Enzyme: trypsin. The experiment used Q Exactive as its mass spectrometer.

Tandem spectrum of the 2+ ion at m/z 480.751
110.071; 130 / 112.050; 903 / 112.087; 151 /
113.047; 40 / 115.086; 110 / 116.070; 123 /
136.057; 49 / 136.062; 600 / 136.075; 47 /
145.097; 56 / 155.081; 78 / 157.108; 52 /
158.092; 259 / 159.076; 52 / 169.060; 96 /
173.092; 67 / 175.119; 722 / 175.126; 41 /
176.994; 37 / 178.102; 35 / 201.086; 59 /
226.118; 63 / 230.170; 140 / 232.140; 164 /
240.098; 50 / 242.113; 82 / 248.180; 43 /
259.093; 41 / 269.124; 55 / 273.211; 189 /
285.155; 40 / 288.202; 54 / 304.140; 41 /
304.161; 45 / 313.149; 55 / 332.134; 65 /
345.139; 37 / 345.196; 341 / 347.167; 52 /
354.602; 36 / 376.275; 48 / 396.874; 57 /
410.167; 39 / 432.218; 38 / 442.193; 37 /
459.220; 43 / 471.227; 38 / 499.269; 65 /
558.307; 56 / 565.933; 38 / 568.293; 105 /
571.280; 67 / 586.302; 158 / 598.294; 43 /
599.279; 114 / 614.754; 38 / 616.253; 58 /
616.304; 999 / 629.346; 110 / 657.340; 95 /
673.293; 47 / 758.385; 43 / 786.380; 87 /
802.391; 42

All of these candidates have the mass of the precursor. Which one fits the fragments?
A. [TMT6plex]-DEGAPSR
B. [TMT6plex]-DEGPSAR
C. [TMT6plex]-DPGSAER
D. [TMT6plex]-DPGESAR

Option C.

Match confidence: 90%
Matched peaks: 112.087 Imm-R-NH3, 157.108 y1-H2O, 158.092 y1-NH3, 175.119 y1, 230.170 cleaved tag, 242.113 int(PGS), 304.161 y2, 313.149 int(PGSA), 345.139 int(GSAE), 345.196 b1, 442.193 int(PGSAE), 499.269 b3, 558.307 a4, 568.293 b4-H2O, 586.302 b4, 598.294 y6-H2O, 599.279 y6-NH3, 616.304 y6, 629.346 a5, 657.340 b5, 758.385 a6, 786.380 b6